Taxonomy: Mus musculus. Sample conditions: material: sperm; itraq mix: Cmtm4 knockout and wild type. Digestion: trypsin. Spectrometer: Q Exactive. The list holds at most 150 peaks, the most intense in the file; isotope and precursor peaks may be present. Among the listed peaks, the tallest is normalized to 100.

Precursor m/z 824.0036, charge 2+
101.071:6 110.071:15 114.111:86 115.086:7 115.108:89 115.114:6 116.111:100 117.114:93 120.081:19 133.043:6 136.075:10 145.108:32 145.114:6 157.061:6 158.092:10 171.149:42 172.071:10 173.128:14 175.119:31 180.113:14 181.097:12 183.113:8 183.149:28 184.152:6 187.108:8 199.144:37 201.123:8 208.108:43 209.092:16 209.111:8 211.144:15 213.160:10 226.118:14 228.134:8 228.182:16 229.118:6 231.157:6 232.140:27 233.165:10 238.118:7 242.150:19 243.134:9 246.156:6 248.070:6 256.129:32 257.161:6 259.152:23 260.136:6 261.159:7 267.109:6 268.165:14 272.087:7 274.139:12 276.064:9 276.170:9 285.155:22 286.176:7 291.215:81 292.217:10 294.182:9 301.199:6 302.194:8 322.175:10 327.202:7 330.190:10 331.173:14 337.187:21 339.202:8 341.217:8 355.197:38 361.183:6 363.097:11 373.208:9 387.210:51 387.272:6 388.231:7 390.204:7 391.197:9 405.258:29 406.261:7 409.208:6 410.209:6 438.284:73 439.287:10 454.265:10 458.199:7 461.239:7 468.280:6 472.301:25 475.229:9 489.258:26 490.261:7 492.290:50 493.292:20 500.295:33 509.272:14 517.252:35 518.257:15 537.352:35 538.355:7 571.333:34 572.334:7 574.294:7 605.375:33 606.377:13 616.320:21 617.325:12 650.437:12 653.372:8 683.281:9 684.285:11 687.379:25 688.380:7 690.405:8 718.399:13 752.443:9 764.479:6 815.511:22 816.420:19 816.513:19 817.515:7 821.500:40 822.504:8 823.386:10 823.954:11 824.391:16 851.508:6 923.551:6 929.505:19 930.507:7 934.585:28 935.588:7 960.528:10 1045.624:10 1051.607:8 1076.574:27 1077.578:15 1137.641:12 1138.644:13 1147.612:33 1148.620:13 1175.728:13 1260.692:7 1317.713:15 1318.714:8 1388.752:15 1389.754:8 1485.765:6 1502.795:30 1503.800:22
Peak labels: 291.215 (y1), 438.284 (y2), 537.352 (y3), 650.437 (y4), 764.479 (y5), 821.500 (y6), 934.585 (y7), 1175.728 (y9), 199.144 (b2), 286.176 (b3), 373.208 (b4), 1045.624 (y8-NH3), 268.165 (b3-H2O), 355.197 (b4-H2O), 454.265 (b5-H2O), 171.149 (a2), 256.129 (internal VSS-H2O), 274.139 (internal VSS), 285.155 (internal LGN), 327.202 (internal NIV), 341.217 (internal VLQ), 101.071 (Imm-Q), 120.081 (Imm-F), 145.108 (intact tag), 114.111 (tag reporter), 115.108 (tag reporter), 115.114 (tag reporter), 116.111 (tag reporter), 117.114 (tag reporter), 292.217 (y1 13C), 439.287 (y2 13C), 538.355 (y3 13C), 822.504 (y6 13C), 935.588 (y7 13C)
Matches:
* VVSSVLQLGNIVFK[+144.1021]	99%
Modified residues: an iTRAQ 4-plex tag on K14; Calculated monoisotopic mass: 1645.9889 Da; Precursor error: +2.3 ppm; Cleavages seen: 11 of 13; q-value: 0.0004; Protein: Myosin-11 (Myh11, O08638); Residues: 349-362; Species: Mus musculus; Stretches of unproven order: L6-Q7